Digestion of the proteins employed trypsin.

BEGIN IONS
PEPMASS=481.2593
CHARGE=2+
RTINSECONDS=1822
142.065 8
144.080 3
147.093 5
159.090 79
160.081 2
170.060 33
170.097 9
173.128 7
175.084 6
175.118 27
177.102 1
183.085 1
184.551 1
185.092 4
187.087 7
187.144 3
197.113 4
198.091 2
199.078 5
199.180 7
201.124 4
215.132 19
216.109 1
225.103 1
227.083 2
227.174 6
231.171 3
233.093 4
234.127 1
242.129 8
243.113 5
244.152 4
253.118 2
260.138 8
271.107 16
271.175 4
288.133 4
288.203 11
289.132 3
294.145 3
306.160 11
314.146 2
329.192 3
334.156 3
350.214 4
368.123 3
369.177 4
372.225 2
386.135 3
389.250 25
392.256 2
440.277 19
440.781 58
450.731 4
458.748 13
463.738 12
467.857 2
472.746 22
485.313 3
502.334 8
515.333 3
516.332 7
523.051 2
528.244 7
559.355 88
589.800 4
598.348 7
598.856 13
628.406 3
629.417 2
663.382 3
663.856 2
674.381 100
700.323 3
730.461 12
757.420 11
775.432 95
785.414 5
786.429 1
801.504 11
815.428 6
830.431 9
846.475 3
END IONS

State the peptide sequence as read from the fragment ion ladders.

The precursor at m/z 481.2593, charge 2+, has a neutral mass of 960.504 Da.

We read the y series from the C-terminus, starting from water plus a proton (19.018):
y1 175.118: +156.100 = R
y2 288.203: +113.085 = L/I
y3 389.250: +101.047 = T
y4 502.334: +113.084 = L/I
y5 559.355: +57.021 = G
y6 674.381: +115.026 = D
y7 775.432: +101.051 = T
Step from the last y ion to MH+: 186.08 = W

Answer: the peptide is WTDGLTLR, with calculated mass 960.503 Da. Telling L from I takes more than these masses.

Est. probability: 99%
Annotation: 159.09: imm. W, 175.12: y1+, 260.14: a2+, 271.18: y2-NH3+, 288.13: b2+, 288.20: y2+, 372.23: y3-NH3+, 389.25: y3+, 472.75: p-NH3++, 502.33: y4+, 559.36: y5+, 674.38: y6+, 757.42: y7-H2O+, 775.43: y7+